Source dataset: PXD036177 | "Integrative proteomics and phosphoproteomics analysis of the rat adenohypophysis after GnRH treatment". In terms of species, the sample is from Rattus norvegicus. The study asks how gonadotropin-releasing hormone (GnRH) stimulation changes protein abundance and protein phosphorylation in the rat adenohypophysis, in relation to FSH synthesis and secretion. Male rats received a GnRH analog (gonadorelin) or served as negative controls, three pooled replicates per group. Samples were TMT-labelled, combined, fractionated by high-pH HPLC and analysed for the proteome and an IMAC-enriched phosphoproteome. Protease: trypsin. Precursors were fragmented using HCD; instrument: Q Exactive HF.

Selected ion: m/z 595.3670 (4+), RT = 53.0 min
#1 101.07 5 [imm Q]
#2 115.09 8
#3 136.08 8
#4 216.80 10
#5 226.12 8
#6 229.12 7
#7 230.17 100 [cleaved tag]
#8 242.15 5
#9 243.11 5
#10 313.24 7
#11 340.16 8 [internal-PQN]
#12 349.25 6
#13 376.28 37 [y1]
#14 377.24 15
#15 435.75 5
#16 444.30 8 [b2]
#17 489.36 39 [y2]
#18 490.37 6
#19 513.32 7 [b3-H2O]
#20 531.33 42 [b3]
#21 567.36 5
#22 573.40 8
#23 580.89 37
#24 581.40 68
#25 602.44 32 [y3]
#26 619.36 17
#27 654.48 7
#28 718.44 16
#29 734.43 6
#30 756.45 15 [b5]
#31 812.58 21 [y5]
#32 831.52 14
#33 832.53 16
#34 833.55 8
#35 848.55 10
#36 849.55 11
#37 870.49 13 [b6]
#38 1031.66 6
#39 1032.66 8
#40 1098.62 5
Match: [+229.1629]-TISPQNIDILQNPLLIK[+229.1629] (0.99)
Modifications: a TMT 6/10/11-plex tag on the N-terminus and a TMT 6/10/11-plex tag on K17
Formula: C103[13C]8H190N24[15N]2O30
Monoisotopic mass: 2377.4350 Da
Bonds covered: 8 of 16
Neutral mass: 2377.439 Da
Residues whose order the peaks leave open: T1-I2, P4-Q5, I7-N12, P13-L14